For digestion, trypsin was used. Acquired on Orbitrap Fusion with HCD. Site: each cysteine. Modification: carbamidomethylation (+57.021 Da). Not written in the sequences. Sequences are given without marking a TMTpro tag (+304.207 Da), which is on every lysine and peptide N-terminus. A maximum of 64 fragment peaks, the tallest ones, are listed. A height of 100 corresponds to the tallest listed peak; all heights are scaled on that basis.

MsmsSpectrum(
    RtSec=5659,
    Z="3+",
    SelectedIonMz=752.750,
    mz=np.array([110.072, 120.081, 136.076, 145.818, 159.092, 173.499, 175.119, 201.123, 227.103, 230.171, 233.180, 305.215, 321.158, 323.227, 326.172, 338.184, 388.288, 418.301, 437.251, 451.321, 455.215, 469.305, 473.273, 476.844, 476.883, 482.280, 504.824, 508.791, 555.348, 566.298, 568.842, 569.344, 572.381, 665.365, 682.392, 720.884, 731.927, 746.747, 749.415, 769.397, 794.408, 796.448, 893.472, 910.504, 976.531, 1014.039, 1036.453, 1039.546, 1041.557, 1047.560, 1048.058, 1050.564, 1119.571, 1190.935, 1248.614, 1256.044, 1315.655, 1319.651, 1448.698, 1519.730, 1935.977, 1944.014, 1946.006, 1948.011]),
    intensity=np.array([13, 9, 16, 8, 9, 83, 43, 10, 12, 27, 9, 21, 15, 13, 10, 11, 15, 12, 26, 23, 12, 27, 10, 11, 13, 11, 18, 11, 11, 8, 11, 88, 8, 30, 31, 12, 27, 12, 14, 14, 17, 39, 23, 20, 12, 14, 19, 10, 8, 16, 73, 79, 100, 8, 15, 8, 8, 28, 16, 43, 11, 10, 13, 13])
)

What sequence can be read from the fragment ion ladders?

The 3+ precursor ion, m/z 752.750, has neutral mass 2255.228 Da.

With water plus a proton (19.018) as the starting point, the y ladder from the C-terminus reads:
y1 175.119: +156.101 = R
y2 338.184: +163.065 = Y
y3 437.251: +99.067 = V
y4 566.298: +129.047 = E
y5 665.365: +99.067 = V
y6 794.408: +129.043 = E
y7 893.472: +99.064 = V
y9 1119.571: +226.099 = perhaps E + P (order unknown)
y10 1248.614: +129.043 = E
y11 1319.651: +71.037 = A
y12 1448.698: +129.047 = E
y13 1519.730: +71.032 = A
Step from the last y ion to MH+: 736.51 = K(+304.21) with the terminal +304.21

From these steps alone: KAEAE{226.099}VEVEVYR.

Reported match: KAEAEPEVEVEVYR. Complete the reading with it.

PE accounts for the 226.099 gap (calc. 226.095).
Total: 2255.229 Da calculated, 2255.228 Da from the precursor.

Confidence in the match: near certain, 99%
Peak assignments: [(175.119, "y1"), (338.184, "y2"), (437.251, "y3"), (566.298, "y4"), (665.365, "y5"), (794.408, "y6"), (893.472, "y7"), (1119.571, "y9"), (1248.614, "y10"), (1319.651, "y11"), (1448.698, "y12"), (1519.730, "y13"), (469.305, "b3 2+"), (504.824, "b4 2+"), (569.344, "b5 2+"), (682.392, "b7 2+"), (731.927, "b8 2+"), (796.448, "b9 2+"), (910.504, "b11 2+"), (321.158, "y2-NH3"), (746.747, "precursor-H2O 3+"), (227.103, "int(EP)"), (326.172, "int(PEV)"), (455.215, "int(EPEV)"), (136.076, "imm. Y"), (305.215, "tag ion")]